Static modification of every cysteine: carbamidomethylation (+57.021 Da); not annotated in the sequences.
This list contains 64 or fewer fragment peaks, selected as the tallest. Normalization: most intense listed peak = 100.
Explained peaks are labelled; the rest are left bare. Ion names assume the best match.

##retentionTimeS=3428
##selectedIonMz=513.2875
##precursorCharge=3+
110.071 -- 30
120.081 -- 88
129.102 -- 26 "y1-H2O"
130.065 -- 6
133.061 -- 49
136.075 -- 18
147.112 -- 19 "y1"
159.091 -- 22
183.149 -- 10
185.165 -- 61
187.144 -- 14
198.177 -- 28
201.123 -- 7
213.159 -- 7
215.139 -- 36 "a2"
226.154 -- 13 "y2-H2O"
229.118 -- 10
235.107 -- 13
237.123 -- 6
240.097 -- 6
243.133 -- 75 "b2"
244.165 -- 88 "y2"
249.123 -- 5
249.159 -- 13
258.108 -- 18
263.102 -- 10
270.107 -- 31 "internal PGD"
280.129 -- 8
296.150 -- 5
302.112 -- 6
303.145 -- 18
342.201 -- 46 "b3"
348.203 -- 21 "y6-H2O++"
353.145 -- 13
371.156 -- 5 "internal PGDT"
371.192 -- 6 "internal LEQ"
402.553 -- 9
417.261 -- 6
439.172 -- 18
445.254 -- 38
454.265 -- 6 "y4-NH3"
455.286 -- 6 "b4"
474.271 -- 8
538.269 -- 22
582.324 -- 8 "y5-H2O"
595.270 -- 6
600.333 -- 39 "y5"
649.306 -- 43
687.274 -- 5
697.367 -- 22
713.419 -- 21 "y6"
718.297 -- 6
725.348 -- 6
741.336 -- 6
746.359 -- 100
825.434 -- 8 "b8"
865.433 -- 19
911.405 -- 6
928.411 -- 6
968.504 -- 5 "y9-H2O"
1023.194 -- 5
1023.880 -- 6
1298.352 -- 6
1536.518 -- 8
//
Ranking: {"LEVLPGDTLEQVPK": 0.99}
PTMs: none
Calculated mass: 1536.8399 Da
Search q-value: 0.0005
Residues the ladder does not order: L1-E2, P5-T8, E10-V12

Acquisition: Species sampled: Schistosoma mansoni. Sample details: material: esophageal fragment of adult worm; time: adult, 45 days after mouse infection. Digestion protease: trypsin. The instrument in this experiment was Q Exactive HF.